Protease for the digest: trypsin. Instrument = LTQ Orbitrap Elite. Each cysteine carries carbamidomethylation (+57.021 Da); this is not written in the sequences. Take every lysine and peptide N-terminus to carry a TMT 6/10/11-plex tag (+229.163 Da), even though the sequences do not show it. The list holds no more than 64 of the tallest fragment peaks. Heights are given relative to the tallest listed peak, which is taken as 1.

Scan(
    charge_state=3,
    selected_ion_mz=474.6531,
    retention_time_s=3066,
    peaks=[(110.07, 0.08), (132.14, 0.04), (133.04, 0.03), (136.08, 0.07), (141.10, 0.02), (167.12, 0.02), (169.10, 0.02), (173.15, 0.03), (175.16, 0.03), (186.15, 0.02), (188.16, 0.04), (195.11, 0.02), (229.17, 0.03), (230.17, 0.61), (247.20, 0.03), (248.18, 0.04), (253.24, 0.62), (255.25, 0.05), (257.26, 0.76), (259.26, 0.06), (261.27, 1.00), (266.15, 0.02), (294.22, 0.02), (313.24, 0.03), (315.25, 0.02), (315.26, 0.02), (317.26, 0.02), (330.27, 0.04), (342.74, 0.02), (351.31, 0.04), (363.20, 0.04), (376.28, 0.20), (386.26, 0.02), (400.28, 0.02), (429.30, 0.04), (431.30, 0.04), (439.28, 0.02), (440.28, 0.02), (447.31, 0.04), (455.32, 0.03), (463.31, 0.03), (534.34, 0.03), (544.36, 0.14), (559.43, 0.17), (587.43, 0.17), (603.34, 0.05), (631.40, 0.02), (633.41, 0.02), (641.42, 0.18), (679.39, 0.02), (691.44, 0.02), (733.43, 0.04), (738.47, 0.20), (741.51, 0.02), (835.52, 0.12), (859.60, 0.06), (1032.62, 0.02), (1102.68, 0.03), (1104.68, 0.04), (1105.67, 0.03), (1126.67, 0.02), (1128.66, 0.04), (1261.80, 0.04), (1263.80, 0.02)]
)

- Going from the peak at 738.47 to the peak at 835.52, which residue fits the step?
  Measured gap 97.05 versus residue mass 97.05: a match to proline (P).

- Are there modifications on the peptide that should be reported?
  No, none.

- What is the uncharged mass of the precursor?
  Multiplying (m/z − 1.00728) by 3 gives a neutral mass of 1420.937 Da.

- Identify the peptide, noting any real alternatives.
  KPPPAPK (95%)

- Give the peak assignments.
  376.28 y1+; 544.36 y3+; 641.42 y4+; 738.47 y5+; 835.52 y6+; 587.43 b1+; 294.22 b1++; 342.74 b2++; 455.32 y2-H2O+; 559.43 a1+; 266.15 internal-PPA; 363.20 internal-PPPA; 230.17 cleaved tag

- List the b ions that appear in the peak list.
  b1 and b2.

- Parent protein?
  Myosin I (MGAL_10B069192, A0A8B6C3L8), residues 1054 to 1060 (shared; other genes: 1).

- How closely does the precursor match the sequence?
  Expected m/z 474.6531; deviation 0.0 ppm.